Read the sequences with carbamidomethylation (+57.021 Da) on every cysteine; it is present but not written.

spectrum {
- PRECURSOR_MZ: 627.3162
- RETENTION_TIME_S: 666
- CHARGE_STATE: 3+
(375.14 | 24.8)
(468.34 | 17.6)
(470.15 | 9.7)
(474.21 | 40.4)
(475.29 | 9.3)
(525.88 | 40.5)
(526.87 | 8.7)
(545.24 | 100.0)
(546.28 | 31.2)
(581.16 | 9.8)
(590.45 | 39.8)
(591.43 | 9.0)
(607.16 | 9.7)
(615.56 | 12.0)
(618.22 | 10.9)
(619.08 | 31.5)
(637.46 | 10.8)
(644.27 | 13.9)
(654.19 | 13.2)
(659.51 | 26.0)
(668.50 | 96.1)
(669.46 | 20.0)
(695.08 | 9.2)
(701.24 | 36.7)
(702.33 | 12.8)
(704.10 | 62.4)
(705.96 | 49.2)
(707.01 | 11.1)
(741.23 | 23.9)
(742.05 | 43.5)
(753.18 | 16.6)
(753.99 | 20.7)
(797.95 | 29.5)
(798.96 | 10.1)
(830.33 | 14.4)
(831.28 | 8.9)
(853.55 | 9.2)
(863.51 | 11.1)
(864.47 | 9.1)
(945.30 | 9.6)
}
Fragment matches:
mz,ion
375.14,y3+
468.34,b9++
470.15,b5+
474.21,y4+
475.29,y4+ isotope
525.88,b10++
545.24,y5+
546.28,y5+ isotope
581.16,b11-H2O++
590.45,b11++
607.16,b6+
619.08,b12++
637.46,y12++
644.27,y6+
668.50,b13++
701.24,y7+
702.33,y7+ isotope
704.10,b14++
705.96,y13++
741.23,y14++
753.18,b15++
797.95,y15++
830.33,y8+
831.28,y8+ isotope
853.55,b17++
863.51,y16++
945.30,y9+
Best match: GPMLAHKAEDEGVAVAER
Posterior probability: 0.99
Competing matches: -
Modified residues: none; Molecular formula: C79H130N24O27S; Theoretical neutral mass: 1878.9258 Da; Mass error: +0.5 ppm; Bond coverage: 13 of 17; Residues whose order the peaks leave open: G1-P2, K7-E9, A16-E17

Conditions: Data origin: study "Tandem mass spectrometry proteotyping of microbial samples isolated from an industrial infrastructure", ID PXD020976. Proteins were subjected to digestion with trypsin. The spectra were recorded on LTQ Orbitrap. Fragment m/z values are accurate only to about 0.5.